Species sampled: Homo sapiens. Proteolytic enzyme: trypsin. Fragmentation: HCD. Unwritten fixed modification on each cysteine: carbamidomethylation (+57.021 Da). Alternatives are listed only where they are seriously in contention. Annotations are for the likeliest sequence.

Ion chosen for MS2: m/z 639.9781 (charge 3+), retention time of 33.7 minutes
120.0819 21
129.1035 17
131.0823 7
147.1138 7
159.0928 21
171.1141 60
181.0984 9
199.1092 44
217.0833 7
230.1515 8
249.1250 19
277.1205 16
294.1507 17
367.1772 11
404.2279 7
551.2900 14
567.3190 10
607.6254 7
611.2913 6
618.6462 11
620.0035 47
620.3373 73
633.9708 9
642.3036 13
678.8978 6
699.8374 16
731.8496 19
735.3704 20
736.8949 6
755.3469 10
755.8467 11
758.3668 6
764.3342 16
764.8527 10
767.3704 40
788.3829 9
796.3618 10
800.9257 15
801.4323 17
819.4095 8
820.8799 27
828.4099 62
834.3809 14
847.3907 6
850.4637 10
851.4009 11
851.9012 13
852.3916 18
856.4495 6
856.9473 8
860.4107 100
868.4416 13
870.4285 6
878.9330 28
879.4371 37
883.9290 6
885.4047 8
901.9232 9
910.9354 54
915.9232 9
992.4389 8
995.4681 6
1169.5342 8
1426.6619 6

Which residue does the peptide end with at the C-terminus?
K = lysine.

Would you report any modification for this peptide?
Yes, the peptide carries oxidation on M15.

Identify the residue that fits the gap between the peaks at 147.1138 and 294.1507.
The gap amounts to 147.0369; the matching residue is methionine (M) with oxidation at residue mass 147.0354.

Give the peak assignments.
129.1035 [y1-H2O] | 147.1138 [y1] | 159.0928 [Imm-W] | 171.1141 [a2] | 181.0984 [b2-H2O] | 199.1092 [b2] | 230.1515 [y2-CH4SO] | 277.1205 [y2-NH3] | 294.1507 [y2] | 367.1772 [b3-H2O] | 551.2900 [y4] | 607.6254 [y15 3+] | 618.6462 [precursor-CH4SO 3+] | 633.9708 [precursor-H2O 3+] | 731.8496 [y12 2+] | 735.3704 [y13-CH4SO 2+] | 758.3668 [y13-H2O 2+] | 767.3704 [y13 2+] | 788.3829 [y7-CH4SO] | 828.4099 [y14-CH4SO 2+] | 834.3809 [y7-H2O] | 851.4009 [y14-H2O 2+] | 851.9012 [y14-NH3 2+] | 852.3916 [y7] | 860.4107 [y14 2+] | 878.9330 [y15-CH4SO 2+] | 879.4371 [y15-CH4SO 2+ iso1] | 901.9232 [y15-H2O 2+] | 910.9354 [y15 2+]

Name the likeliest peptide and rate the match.
PTWALRPEDGEDKEM(+15.99)K, probability 99%